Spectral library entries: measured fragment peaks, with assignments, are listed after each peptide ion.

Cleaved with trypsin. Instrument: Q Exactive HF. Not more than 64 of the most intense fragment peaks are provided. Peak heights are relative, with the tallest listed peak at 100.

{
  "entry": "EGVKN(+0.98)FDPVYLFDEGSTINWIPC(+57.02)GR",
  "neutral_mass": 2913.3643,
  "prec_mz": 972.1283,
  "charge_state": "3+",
  "peakList": {"2831.328": 2,"1504.691": [4, "y13"],"1389.636": [4, "y12"],"1263.611": [5, "b11"],"1261.611": [5, "y11 iso1"],"1260.602": [5, "y11"],"1204.569": [2, "b21-H2O++"],"1203.582": [2, "y10"],"1151.538": 5,"1150.550": [8, "b10"],"1116.564": [4, "y9"],"1015.503": [5, "y8"],"987.479": [12, "b9"],"902.427": [15, "y7"],"791.359": [10, "b7"],"788.383": [8, "y6"],"773.348": [6, "b7-H2O"],"702.344": 2,"676.329": [2, "b6"],"674.696": 1,"607.139": 1,"602.306": [17, "y5"],"575.774": [2, "b10++"],"539.252": [1, "int(YLFD)"],"511.254": [2, "b5-H2O"],"506.224": [2, "int(KN(+0.98)FD)"],"489.222": [100, "y4"],"472.194": [6, "y4-NH3"],"444.707": [1, "b8++"],"414.213": [2, "int(INW)"],"398.214": 2,"376.187": [2, "int(LFD)"],"360.189": [2, "int(PVY)"],"302.097": [2, "int(DEG)"],"301.128": [2, "int(NW)"],"277.155": [2, "int(YL)"],"263.103": [2, "int(N(+0.98)F)"],"258.090": [2, "int(PC(+57.02))"],"249.159": [1, "int(YL-CO)"],"245.076": [1, "int(DE)"],"232.139": [2, "y2"],"197.128": [2, "int(PV)"],"187.144": 1,"175.118": [2, "y1"],"169.133": [1, "int(PV-CO)"],"159.091": [1, "W immonium"]}
}
Match confidence: probable, 90%